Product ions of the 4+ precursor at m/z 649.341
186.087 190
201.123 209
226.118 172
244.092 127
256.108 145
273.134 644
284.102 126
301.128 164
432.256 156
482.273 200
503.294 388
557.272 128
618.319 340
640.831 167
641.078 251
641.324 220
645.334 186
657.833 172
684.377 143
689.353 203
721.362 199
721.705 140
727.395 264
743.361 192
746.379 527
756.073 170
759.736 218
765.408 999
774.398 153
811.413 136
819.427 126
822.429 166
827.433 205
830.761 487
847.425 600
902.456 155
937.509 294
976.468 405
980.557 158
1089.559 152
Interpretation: NWNELIRPEKPQIETGADAT(fo)RK, 75% or NWNELIRPEKPQIETGADATRK(fo), 10%
The doubt is over which residue is modified.
Organism: Caulobacter vibrioides
Labelled peaks (top candidate): y3+ +T(fo)RK (432.256); y4+ +A (503.294); y5+ +D (618.319); y6+ +A (689.353); y7+ +G (746.379); y8+ +T (847.425); y9+ +E (976.468); y10+ +I (1089.559); y12++ +PQ (657.833); y18+++ (684.377); y19+++ +E (727.395); y20+++ +N (765.408); y21+++ +W (827.433); b2+ +NW (301.128); b10++ (640.831); b19+++ (721.705); b2-NH3+ (284.102); a2+ (273.134); internal PQ (226.118); internal NE (244.092)

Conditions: The sample under study is from Caulobacter vibrioides NA1000. Recorded for this sample: strain: NA1000; material: cells; genotype: wild type; time: exponential phase; medium: PYE; extract: SCX fraction, IMAC phosphopeptide enrichment. Proteins were cut into peptides with trypsin. Acquisition details: instrument Q Exactive, fragmentation HCD.